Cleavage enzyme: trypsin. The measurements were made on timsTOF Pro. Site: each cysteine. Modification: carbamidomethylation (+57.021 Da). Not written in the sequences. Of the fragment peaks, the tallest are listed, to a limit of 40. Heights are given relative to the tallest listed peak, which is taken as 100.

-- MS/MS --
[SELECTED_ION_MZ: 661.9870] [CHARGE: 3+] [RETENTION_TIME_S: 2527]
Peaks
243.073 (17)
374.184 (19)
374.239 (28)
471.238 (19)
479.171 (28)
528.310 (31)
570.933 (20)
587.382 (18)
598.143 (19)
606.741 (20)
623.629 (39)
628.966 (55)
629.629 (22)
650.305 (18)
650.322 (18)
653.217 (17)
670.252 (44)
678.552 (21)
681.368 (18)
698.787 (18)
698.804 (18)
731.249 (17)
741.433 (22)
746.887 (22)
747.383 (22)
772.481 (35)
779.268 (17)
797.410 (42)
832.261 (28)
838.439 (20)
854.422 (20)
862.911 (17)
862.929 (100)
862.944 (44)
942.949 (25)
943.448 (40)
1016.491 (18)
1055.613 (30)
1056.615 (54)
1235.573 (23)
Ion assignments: 374.239: y(3)+ +VQK | 772.481: y(7)+ | 1055.613: y(9)+ +PW | 528.310: y(9)++ | 746.887: y(13)++ | 797.410: y(14)++ +T | 862.944: y(15)++ +M | 942.949: y(16)++ +C | 628.966: y(16)+++ | 606.741: b(10)++ | 681.368: y(12)-NH3++ | 854.422: y(15)-NH3++ | 747.383: y(13)++ iso1 | 943.448: y(16)++ iso1
Interpretation: VCMTNEGHPWVSLVVQK (prob. 0.90)
Elemental formula: C87H138N24O25S2 | Intensity explained: 39% | Measured neutral mass: 1982.939 Da | Residues whose order the peaks leave open: N5-H8, P9-W10, V11-V14, V15-K17